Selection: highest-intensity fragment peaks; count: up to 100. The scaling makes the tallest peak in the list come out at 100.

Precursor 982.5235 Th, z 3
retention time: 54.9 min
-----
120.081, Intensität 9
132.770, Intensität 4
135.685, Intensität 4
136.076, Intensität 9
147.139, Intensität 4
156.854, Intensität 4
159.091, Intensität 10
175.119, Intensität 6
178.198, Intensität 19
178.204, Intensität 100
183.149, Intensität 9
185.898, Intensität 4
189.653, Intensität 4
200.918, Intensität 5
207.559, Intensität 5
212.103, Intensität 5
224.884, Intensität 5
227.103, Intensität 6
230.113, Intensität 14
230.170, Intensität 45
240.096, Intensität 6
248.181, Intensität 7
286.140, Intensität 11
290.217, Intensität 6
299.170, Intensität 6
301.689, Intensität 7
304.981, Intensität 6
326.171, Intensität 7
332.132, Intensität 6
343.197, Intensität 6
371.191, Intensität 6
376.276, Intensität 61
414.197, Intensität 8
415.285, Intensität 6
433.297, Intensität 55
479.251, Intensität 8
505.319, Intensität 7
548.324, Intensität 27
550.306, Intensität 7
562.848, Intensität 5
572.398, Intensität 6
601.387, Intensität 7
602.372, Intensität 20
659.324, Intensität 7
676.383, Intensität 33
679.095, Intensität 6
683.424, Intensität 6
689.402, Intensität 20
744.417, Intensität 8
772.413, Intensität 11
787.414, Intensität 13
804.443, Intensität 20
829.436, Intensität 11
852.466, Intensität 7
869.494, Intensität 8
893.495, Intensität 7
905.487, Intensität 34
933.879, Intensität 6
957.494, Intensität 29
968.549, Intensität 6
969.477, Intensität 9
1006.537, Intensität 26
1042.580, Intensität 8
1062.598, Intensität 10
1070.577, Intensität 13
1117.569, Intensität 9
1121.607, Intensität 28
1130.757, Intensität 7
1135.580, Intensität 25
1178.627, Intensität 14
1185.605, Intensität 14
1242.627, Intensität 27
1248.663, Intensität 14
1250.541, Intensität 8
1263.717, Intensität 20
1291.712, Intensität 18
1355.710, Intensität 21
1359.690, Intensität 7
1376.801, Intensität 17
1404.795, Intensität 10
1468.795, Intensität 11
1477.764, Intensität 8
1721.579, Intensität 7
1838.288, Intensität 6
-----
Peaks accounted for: y1+ +K(tmt) = 376.276; y2+ +G = 433.297; y3+ +D = 548.324; y4+ +Q = 676.383; y5+ +Q = 804.443; y6+ +T = 905.487; y7+ +T = 1006.537; y8+ +E = 1135.580; y9+ +L = 1248.663; y11+ +TQ = 1477.764; y13++ +LI = 852.466; b5+ = 659.324; b6+ +I = 772.413; b7+ +G = 829.436; b8+ +Q = 957.494; b8++ = 479.251; b9+ +I = 1070.577; b10+ +D = 1185.605; b11+ +G = 1242.627; b12+ +L = 1355.710; b13+ +I = 1468.795; y2-H2O+ = 415.285; y5-NH3+ = 787.414; y8-H2O+ = 1117.569; y10-NH3+ = 1359.690; b2-NH3++ = 120.081; b8-CH4SO+ = 893.495; b10-CH4SO+ = 1121.607; b11-CH4SO+ = 1178.627; b12-CH4SO+ = 1291.712; b13-CH4SO+ = 1404.795; a6+ = 744.417; a9+ = 1042.580; int TQ-H2O = 212.103; int TQ = 230.113; int IDG = 286.140; int IGQ = 299.170; int ITQ = 343.197; int QLE = 371.191; int GQID = 414.197; intact tag = 230.170
Possible identities:
1) RVQQM(ox)IGQIDGLITQLETTQQDGK(tmt) (99%)
Modified residues: oxidation on M5 and a TMT 6/10/11-plex tag on K24
Chemical formula: C121[13C]4H214N35[15N]O43S
Calculated monoisotopic mass: 2944.5491 Da
Precursor mass error: -0.1 ppm
Share of listed intensity explained: 62%
Backbone bonds with an ion: 18 of 23
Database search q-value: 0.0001
Species: Mus musculus
Stretches of unproven order: R1-M5, T14-Q15

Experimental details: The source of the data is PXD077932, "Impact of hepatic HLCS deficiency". The sample was prepared from Mus musculus. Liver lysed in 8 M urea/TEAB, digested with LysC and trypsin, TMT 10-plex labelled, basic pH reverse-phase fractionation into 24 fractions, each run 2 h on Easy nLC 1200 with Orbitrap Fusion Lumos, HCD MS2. Conditions of this sample: run type: fraction series; material: liver; genotype: Hlcs floxed; time: 24 h fasted; tmt mix: eGFP-injected control and iCre-injected Hlcs liver knockout; fraction: 1. Cleaved with trypsin. Fragmentation by HCD; spectra measured on Orbitrap Fusion Lumos.